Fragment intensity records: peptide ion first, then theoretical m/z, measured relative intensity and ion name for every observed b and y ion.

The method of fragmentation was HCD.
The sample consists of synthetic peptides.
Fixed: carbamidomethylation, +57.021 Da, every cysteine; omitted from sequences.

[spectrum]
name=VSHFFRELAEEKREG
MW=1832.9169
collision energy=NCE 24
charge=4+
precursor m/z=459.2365
m/z (Th)     Height       label
578.957      100.0        y14+++
549.946      64.3         y13+++
309.664      21.4         y5++
504.260      17.9         y12+++
455.237      16.1         y11+++
608.809      12.5         b10++
544.288      7.1          b9++
755.886      7.1          y12++
187.108      5.4          b2+
361.183      3.6          y3+
489.278      3.6          y4+
508.769      3.6          b8++
245.143      1.8          y4++
324.167      1.8          b3+
682.352      1.8          y11++

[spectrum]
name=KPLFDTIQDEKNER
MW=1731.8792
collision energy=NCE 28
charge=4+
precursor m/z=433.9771
m/z (Th)     Height       label
459.717      100.0        y7++
516.259      50.6         y8++
702.382      42.9         b6+
339.239      31.2         b3+
175.119      28.6         y1+
566.783      28.6         y9++
601.334      27.3         b5+
395.688      22.1         y6++
624.297      20.8         y10++
486.307      19.5         b4+
418.204      16.9         y3+
338.175      14.3         y5++
790.369      13.0         y6+
226.155      10.4         b2+
304.162      10.4         y2+
546.299      10.4         y4+
675.342      10.4         y5+
918.428      10.4         y7+
351.695      7.8          b6++
378.191      7.8          y9+++
273.653      6.5          y4++
344.509      3.9          y8+++

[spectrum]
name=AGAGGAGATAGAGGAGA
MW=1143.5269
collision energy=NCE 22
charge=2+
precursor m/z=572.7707
m/z (Th)     Height       label
927.428      100.0        b14+
218.114      78.6         y3+
513.242      71.4         b8+
129.066      57.1         b2+
385.183      57.1         b6+
460.215      53.6         y7+
614.289      46.4         b9+
632.300      46.4         y9+
442.204      39.3         b7+
531.252      39.3         y8+
685.326      39.3         b10+
200.103      32.1         b3+
742.348      32.1         b11+
760.358      32.1         y11+
403.194      25.0         y6+
147.076      21.4         y2+
314.146      21.4         b5+

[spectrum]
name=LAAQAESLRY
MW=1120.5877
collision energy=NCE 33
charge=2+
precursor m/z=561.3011
m/z (Th)     Height       label
738.378      100.0        y6+
937.474      69.0         y8+
185.128      54.0         b2+
667.341      42.0         y5+
866.437      39.0         y7+
1008.511     34.0         y9+
538.298      28.0         y4+
256.166      10.0         b3+
338.182      8.0          y2+
451.266      5.0          y3+
384.224      4.0          b4+
433.722      2.0          y7++

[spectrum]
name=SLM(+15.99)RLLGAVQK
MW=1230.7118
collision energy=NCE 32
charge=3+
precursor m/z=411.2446
m/z (Th)     Height       label
502.298      100.0        y5+
516.305      48.0         y9++
504.260      44.0         b4+
275.171      43.0         y2+
147.113      37.0         y1+
617.344      34.0         b5+
201.123      29.0         b2+
252.634      25.0         b4++
374.240      23.0         y3+
615.382      19.0         y6+
445.277      11.0         y4+
442.787      9.0          y8++
858.487      9.0          b8+
309.176      6.0          b5++
572.847      6.0          y10++
728.466      4.0          y7+
787.449      4.0          b7+
187.624      2.0          y3++
223.142      2.0          y4++
394.228      2.0          b7++

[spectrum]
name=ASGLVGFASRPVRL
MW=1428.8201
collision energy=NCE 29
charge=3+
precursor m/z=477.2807
m/z (Th)     Height       label
551.330      100.0        y10++
636.383      98.0         y12++
501.796      77.0         y9++
679.899      41.0         y13++
132.102      24.0         y1+
159.076      16.0         b2+
607.872      13.0         y11++
216.098      9.0          b3+
329.182      9.0          b4+
473.285      6.0          y8++
399.751      5.0          y7++
484.324      5.0          y4+
649.870      4.0          b13++
364.232      3.0          y6++
428.250      2.0          b5+

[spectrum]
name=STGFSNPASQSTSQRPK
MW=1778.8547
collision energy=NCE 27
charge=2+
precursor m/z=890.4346
m/z (Th)     Height       label
1186.617     100.0        y11+
796.395      27.0         y15++
593.812      26.0         y11++
803.437      26.0         y7+
1018.528     26.0         y9+
650.834      19.0         y12++
694.350      19.0         y13++
244.166      15.0         y2+
931.496      15.0         y8+
1300.660     14.0         y12+
400.267      11.0         y3+
393.177      10.0         b4+
615.357      10.0         y5+
1089.565     10.0         y10+
1387.692     10.0         y13+
767.884      9.0          y14++
768.856      9.0          b15++
716.405      8.0          y6+
1536.704     8.0          b15+
246.108      7.0          b3+
528.325      7.0          y4+
762.342      6.0          b8+
189.087      4.0          b2+
480.209      4.0          b5+
977.432      4.0          b10+
846.919      3.0          y16++
1591.782     3.0          y15+
849.374      2.0          b9+
1064.464     2.0          b11+

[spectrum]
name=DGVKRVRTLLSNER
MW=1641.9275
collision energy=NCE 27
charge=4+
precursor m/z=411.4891
m/z (Th)     Height       label
509.974      100.0        y13+++
505.237      61.0         y4+
418.204      44.0         y3+
513.314      43.0         b9++
490.967      33.0         y12+++
457.944      30.0         y11+++
175.119      24.0         y1+
569.856      23.0         b10++
304.162      22.0         y2+
380.240      15.0         b10+++
409.251      12.0         b11+++
613.372      12.0         b11++
342.545      7.0          b9+++
670.394      6.0          b12++
253.122      5.0          y4++
304.851      4.0          b8+++
415.246      4.0          y10+++
618.321      4.0          y5+
173.056      3.0          b2+
544.315      3.0          y9++
209.606      2.0          y3++
278.664      1.0          b5++
494.780      1.0          y8++
731.405      1.0          y6+

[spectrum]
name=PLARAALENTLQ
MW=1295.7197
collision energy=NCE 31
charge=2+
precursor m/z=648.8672
m/z (Th)     Height       label
147.076      100.0        y1+
519.291      61.0         b10++
1037.574     54.0         b10+
1150.658     53.0         b11+
468.767      50.0         b9++
260.160      41.0         y2+
822.483      38.0         b8+
936.526      34.0         b9+
693.441      21.0         b7+
580.357      13.0         b6+
411.745      12.0         b8++
211.144      8.0          b2+
1086.590     6.0          y10+
475.251      5.0          y4+
361.208      4.0          y3+
438.282      4.0          b4+
575.833      4.0          b11++
509.319      3.0          b5+

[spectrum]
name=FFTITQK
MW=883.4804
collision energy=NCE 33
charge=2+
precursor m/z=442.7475
m/z (Th)     Height       label
590.351      100.0        y5+
376.219      86.0         y3+
737.419      36.0         y6+
147.113      35.0         y1+
489.303      27.0         y4+
275.171      22.0         y2+
295.144      15.0         b2+
396.192      5.0          b3+

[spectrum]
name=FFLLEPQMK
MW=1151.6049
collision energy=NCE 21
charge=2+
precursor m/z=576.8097
m/z (Th)     Height       label
858.475      100.0        y7+
295.144      74.0         b2+
745.391      59.0         y6+
503.265      36.0         y4+
632.307      36.0         y5+
408.228      33.0         b3+
429.741      13.0         y7++
650.355      13.0         b5+
521.312      9.0          b4+
1005.544     6.0          y8+
1006.507     5.0          b8+
147.113      2.0          y1+
278.153      2.0          y2+

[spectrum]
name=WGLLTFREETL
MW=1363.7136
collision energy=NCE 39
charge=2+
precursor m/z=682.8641
m/z (Th)     Height       label
244.108      100.0        b2+
895.452      60.0         y7+
1008.536     47.0         y8+
1178.642     40.0         y10+
357.192      23.0         b3+
794.404      23.0         y6+
1121.620     15.0         y9+
233.150      10.0         y2+
132.102      9.0          y1+
647.336      9.0          y5+
1132.579     3.0          b9+
874.493      2.0          b7+
1003.536     2.0          b8+
1233.626     2.0          b10+

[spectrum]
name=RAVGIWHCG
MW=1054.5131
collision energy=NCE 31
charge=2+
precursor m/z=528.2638
m/z (Th)     Height       label
683.399      100.0        b6+
236.070      51.0         y2+
820.458      49.0         b7+
497.319      39.0         b5+
410.732      37.0         b7++
373.129      34.0         y3+
490.748      18.0         b8++
559.208      7.0          y4+
384.235      6.0          b4+
342.203      3.0          b6++
228.146      2.0          b2+
327.214      2.0          b3+
729.314      2.0          y6+

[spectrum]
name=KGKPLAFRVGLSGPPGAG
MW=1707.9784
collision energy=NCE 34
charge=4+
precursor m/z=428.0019
m/z (Th)     Height       label
656.398      100.0        b13++
437.935      29.0         b13+++
147.076      16.0         y2+
314.219      8.0          b3+
418.928      6.0          b12+++
186.124      4.0          b2+
301.151      3.0          y4+
584.372      3.0          b11++
627.888      3.0          b12++
389.917      2.0          b11+++
470.286      2.0          b14+++
527.830      2.0          b10++
704.925      2.0          b14++
781.962      2.0          b16++
204.098      1.0          y3+